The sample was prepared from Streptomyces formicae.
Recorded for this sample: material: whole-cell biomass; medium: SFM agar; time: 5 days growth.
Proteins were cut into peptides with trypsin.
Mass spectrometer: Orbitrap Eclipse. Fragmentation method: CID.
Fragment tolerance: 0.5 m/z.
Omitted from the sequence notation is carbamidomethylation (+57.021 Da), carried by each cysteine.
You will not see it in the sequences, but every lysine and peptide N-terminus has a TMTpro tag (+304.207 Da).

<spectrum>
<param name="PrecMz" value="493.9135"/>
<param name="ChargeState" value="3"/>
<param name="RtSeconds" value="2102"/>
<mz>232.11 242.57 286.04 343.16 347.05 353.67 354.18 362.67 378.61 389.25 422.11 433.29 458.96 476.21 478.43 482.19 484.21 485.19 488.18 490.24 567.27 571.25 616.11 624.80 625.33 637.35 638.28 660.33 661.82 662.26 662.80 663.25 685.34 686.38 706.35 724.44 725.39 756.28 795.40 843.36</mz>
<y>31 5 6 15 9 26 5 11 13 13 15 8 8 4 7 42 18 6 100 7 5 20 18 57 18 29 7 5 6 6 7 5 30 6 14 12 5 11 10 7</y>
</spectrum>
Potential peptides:
1. GAGFSANSHDGR | very high, 99%
Molecular formula: C55[13C]7H95N19[15N]2O21; Monoisotopic mass: 1478.7187 Da; Error: -0.0 ppm; Backbone bonds with an ion: 9 of 11; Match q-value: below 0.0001; Precursor neutral mass: 1478.719 Da; Order not shown by the fragments: G1-A2, G11-R12
Ion assignments:
232.11: y2
347.05: y3
484.21: y4
242.57: y4(2+)
571.25: y5
286.04: y5(2+)
685.34: y6
343.16: y6(2+)
756.28: y7
378.61: y7(2+)
843.36: y8
422.11: y8(2+)
433.29: b2
490.24: b3
637.35: b4
724.44: b5
362.67: b5(2+)
795.40: b6
567.27: b9(2+)
624.80: b10(2+)
706.35: b5-H2O
389.25: b6-H2O(2+)
488.18: prec-H2O(3+)
485.19: y4 iso1
638.28: b4 iso1
686.38: y6 iso1
725.39: b5 iso1